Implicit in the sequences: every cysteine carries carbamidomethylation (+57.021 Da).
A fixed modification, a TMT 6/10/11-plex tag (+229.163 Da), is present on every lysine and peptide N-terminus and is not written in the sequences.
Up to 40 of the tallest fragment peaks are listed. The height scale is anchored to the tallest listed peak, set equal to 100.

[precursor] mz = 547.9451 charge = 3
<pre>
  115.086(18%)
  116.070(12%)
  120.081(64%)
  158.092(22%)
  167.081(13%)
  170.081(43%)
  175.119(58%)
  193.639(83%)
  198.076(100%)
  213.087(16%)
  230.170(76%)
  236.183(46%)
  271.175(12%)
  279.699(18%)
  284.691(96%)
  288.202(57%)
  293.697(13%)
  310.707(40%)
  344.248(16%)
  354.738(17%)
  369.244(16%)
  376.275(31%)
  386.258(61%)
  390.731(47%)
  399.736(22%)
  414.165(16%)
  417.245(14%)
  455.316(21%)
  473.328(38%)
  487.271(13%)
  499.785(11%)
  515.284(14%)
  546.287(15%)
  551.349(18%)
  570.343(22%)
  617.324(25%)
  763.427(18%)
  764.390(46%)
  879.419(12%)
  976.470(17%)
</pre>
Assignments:
ion	m/z
y(1) +R	175.119
y(2) +L	288.202
y(3) +E	417.245
y(4) +E	546.287
y(5) +A	617.324
y(6) +F	764.390
y(7) +D	879.419
y(8) +P	976.470
b(1)++ +R	193.639
y(1)-NH3	158.092
y(2)-NH3	271.175
b(3)-H3PO4++	284.691
b(5)-H3PO4++	390.731
b(7)-H3PO4++	499.785
parent-H3PO4+++	515.284
internal PD	213.087
imm. F	120.081
intact tag	230.170
ID: RLS[Phospho]PDFAEELR
Estimated confidence: 99%
Modified residues: phosphorylation on S3 | Chemical formula: C66[13C]4H114N18[15N]O24P | Calculated monoisotopic mass: 1640.8126 Da | Mass error: +0.5 ppm | Bonds covered: 9 of 10 | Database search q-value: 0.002 | Measured neutral mass: 1640.813 Da | Termini: one end was not made by the enzyme | Stretches of unproven order: L2-S3

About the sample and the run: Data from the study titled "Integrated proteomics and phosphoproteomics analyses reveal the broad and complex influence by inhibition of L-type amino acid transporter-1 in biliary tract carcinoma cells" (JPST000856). The biological source of the sample is Homo sapiens. Experimental condition: strain: HuCCT1; material: biliary tract cancer cells; extract: IMAC phosphopeptide enrichment. Proteins were digested with trypsin. Analysis was carried out on Q Exactive.